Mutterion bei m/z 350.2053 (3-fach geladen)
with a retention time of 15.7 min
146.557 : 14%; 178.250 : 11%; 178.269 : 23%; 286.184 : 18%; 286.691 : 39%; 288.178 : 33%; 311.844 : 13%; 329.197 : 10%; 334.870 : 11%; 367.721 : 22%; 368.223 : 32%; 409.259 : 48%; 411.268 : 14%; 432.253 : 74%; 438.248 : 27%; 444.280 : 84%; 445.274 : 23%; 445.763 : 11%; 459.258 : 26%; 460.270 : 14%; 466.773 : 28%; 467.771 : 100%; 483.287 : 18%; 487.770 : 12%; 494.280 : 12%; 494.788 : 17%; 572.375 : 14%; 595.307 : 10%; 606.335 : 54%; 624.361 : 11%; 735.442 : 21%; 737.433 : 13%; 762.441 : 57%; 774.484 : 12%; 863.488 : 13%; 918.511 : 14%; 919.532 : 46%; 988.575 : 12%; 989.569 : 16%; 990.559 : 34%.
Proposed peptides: {"NRRKYQAL": "99%"}
Modifications: none | Theoretical neutral mass: 1047.5938 Da | Mass error: +0.3 ppm | Backbone bonds with an ion: 6 of 7 | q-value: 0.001 | Source protein: TCF3 fusion partner (TFPT, P0C1Z6) | Taxon: Homo sapiens | Neutral mass: 1047.594 Da | Residues whose order the peaks leave open: N1-R2
Annotation: 606.335: z5+ | 762.441: z6+ | 459.258: b7++ | 288.178: c2+ | 444.280: c3+ | 572.375: c4+ | 286.691: c4++ | 735.442: c5+ | 368.223: c5++ | 432.253: c6++ | 467.771: c7++

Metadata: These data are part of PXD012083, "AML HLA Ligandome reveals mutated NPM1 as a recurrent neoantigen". The sample was prepared from Homo sapiens. Conditions of this sample: clinical group: acute myeloid leukemia; extract: HLA-bound peptides (immunoprecipitation). The analysis was done without digesting the sample with a protease. Precursors were fragmented using EThcD.